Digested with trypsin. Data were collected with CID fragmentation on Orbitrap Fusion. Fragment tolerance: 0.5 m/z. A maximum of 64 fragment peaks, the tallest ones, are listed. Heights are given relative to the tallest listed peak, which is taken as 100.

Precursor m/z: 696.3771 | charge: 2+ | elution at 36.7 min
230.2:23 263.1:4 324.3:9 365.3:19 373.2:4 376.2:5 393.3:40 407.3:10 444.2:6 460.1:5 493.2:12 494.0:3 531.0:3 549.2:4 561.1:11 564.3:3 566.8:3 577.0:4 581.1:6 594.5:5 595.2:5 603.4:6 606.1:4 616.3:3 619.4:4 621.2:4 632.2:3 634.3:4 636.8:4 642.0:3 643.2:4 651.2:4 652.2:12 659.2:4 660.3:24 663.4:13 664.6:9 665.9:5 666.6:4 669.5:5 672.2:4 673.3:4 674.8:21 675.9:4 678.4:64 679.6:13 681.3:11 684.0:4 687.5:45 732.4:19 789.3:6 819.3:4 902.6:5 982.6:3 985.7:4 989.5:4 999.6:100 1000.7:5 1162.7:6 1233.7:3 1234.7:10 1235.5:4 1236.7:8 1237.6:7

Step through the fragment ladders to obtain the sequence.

Precursor m/z 696.3771 at 2+ works out to 1390.740 Da neutral mass.

y ladder as read from the C-terminus, with water plus a proton (19.018) as the base:
y? 660.3: +641.3 = residues left unassigned
y? 789.3: +129.0 = E
y? 902.6: +113.3 = L/I
y? 999.6: +97.0 = P
Subtract the last y ion from the whole peptide (MH+): 392.1 = Y with the terminal +229.16

For the b series, read from the N-terminus and start from a proton (1.007):
b1 393.3: +392.3 = Y with the terminal +229.16
b3 603.4: +210.1 = a gap that fits L/I + P (order open)
b4 732.4: +129.0 = E
b5 819.3: +86.9 = S
b? 989.5: +170.2 = a gap that fits A + V, or G + L/I (order open)
How far from the last b ion to MH+ minus water? 384.2 = residues left unassigned

What the steps support is (+229.16)-YPLES(170.2 Da)(384.2 Da); they leave the rest open. Read L as L or I.

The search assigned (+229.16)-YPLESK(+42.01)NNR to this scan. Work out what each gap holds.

- K(+42.01): calculated 170.106, observed 170.2
- NNR: calculated 384.187, observed 384.2
Calculated mass 1390.741 Da; observed 1390.740 Da.

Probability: 0.99
Matched peaks: 999.6 [y8] | 687.5 [p-18(2+)] | 393.3 [b1] | 660.3 [y5] | 365.3 [a1] | 732.4 [b4] | 603.4 [b3] | 789.3 [y6] | 1000.7 [y8 isotope] | 902.6 [y7] | 643.2 [y5-17] | 819.3 [b5] | 989.5 [b6] | 982.6 [y8-17]